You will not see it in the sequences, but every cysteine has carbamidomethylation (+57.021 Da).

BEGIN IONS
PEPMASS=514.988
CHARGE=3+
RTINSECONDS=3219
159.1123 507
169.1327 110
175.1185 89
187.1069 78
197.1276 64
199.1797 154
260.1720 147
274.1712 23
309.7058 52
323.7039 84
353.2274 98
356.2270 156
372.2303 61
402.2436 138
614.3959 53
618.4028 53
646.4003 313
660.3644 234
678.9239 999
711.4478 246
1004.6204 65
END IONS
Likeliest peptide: SVPVRPPVPVLAGVR
Conf.: 90%
Modifications: none; Formula: C71H123N21O17; Calculated mass: 1541.9406 Da; Matched intensity: 78%; Observed mass: 1541.942 Da; Order not shown by the fragments: S1-V2, P3-R5, P6-V8, V10-L11, A12-V14
Fragment ions: a2 at 159.1123; VP-CO internal at 169.1327; y1 at 175.1185; b2 at 187.1069; VP internal at 197.1276; PVR internal at 353.2274; y7++ at 356.2270; y4 at 402.2436; y6 at 614.3959; PVRPPV internal at 646.4003; y13++ at 678.9239; y7 at 711.4478; y10 at 1004.6204

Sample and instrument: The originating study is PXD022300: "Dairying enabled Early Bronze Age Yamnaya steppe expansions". Ancient dental calculus from individuals of the western Eurasian steppe, from the Eneolithic to the Late Bronze Age, was analysed by shotgun palaeoproteomics. The aim was to detect dietary milk proteins and their animal source, and to test whether dairying began at the start of the Early Bronze Age. Each run is one individual's calculus extract. Recorded for this sample: organism: Homo sapiens; material: dental calculus (ancient). Proteins were proteolysed with trypsin. Measurements were performed with Q Exactive HF as the instrument.